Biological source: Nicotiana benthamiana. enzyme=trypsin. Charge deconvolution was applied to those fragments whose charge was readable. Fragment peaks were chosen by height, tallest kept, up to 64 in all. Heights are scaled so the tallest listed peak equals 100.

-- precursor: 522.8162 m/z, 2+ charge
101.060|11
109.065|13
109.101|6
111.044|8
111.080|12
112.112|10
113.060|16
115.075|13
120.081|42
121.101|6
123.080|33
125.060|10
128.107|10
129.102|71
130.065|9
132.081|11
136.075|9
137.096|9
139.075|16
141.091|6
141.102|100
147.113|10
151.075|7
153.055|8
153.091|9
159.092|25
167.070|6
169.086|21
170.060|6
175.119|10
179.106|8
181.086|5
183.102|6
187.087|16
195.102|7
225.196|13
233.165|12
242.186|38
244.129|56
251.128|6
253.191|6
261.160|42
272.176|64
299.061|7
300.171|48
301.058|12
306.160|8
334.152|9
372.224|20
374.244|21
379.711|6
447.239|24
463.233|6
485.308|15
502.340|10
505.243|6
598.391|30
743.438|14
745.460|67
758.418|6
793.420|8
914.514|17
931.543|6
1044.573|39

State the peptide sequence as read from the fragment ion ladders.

For the precursor at m/z 522.8162 in charge state 2+, the neutral mass is 1043.618 Da.

y ladder from the C-terminus, baseline water + proton = 19.018:
y2 244.129: +225.111 = a mass that would fit P + Q
y3 372.224: +128.095 = K
y4 485.308: +113.084 = L/I
y5 598.391: +113.083 = L/I
y6 745.460: +147.069 = F
y7 931.543: +186.083 = W
From the last y ion up to MH+: 113.08 = L/I

b ions: N-terminus first, starting mass one proton (1.007):
b2 300.171: +299.164 = a mass that would fit L/I + W
b3 447.239: +147.068 = F

Combined: LWFLLK[225.111]. These steps give only the mass of each gap. Each L may be isoleucine.

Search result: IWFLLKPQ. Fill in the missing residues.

PQ accounts for the 225.111 gap (calc. 225.111).
Total: 1043.617 Da calculated, 1043.618 Da from the precursor.

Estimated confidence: very strong, 99%
Ion assignments:
120.081	imm(F)
159.092	imm(W)
244.129	y2
272.176	a2
300.171	b2
372.224	y3
374.244	internal-FLL
447.239	b3
485.308	y4
502.340	internal-FLLK
598.391	y5
745.460	y6
914.514	y7-17
931.543	y7